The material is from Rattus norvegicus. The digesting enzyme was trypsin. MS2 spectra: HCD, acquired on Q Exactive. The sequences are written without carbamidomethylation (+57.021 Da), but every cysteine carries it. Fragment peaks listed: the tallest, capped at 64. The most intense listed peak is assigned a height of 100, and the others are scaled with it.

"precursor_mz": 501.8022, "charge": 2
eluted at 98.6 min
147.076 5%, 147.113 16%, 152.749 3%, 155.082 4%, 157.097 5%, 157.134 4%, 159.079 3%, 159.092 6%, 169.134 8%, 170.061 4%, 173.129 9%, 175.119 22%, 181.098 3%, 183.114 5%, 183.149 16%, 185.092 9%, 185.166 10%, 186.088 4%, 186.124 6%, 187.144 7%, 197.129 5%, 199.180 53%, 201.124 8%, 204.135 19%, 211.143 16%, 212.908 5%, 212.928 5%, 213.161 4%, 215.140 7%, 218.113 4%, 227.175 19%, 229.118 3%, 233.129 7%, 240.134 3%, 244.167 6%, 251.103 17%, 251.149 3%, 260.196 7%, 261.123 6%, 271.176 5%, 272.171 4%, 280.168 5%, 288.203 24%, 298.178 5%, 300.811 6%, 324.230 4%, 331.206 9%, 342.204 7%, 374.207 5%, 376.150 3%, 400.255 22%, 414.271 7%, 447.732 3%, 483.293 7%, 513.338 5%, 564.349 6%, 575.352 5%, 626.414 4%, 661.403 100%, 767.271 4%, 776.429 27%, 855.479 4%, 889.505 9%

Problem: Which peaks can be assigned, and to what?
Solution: 175.119 y1; 288.203 y2; 564.349 y4; 661.403 y5; 331.206 y5^2; 776.429 y6; 889.505 y7; 227.175 b2; 342.204 b3; 271.176 y2-NH3; 199.180 a2; 201.124 internal LD-CO; 229.118 internal LD; 233.129 internal PY-CO; 261.123 internal PY; 374.207 internal PYI; 376.150 internal DPY

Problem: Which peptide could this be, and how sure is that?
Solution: ILDPYIIR - almost certain

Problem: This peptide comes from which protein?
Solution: Type 2 lactosamine alpha-2,3-sialyltransferase (St3gal6, P61943), residues 228 to 235.